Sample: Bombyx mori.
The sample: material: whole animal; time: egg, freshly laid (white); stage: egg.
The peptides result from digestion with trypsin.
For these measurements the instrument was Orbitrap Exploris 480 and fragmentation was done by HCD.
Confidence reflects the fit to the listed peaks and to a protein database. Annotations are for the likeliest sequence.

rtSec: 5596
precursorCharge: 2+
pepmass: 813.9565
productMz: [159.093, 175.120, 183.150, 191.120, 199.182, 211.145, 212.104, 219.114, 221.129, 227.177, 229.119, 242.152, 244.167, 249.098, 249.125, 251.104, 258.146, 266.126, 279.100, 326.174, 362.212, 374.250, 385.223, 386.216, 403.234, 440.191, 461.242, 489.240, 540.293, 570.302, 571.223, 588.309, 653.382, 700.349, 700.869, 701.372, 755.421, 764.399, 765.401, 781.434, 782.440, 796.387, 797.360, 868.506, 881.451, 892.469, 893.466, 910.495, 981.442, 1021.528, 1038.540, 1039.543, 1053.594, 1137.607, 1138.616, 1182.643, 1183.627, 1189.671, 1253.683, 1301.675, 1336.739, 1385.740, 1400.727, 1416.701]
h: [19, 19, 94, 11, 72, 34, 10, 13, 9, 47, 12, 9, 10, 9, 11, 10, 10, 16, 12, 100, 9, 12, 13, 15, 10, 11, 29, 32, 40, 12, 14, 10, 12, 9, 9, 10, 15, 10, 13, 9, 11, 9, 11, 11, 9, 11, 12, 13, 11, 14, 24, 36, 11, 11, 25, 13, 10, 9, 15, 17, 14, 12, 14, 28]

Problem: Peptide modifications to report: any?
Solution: Yes, the peptide has carbamidomethylation on K9 and oxidation on M11.

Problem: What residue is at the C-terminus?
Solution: K (lysine).

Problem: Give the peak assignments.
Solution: 570.302 [y4]; 755.421 [y5]; 868.506 [y6]; 1053.594 [y8]; 1182.643 [y9]; 1253.683 [y10]; 1400.727 [y11]; 700.869 [y11 2+]; 227.177 [b2]; 374.250 [b3]; 440.191 [y3-NH3]; 1189.671 [y10-CH4SO]; 1336.739 [y11-CH4SO]; 199.182 [a2]; 701.372 [y11 2+ isotope]

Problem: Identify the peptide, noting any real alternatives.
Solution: {"LIFAENAIK[Carbamidomethyl]LM[Oxidation]YK": 0.90}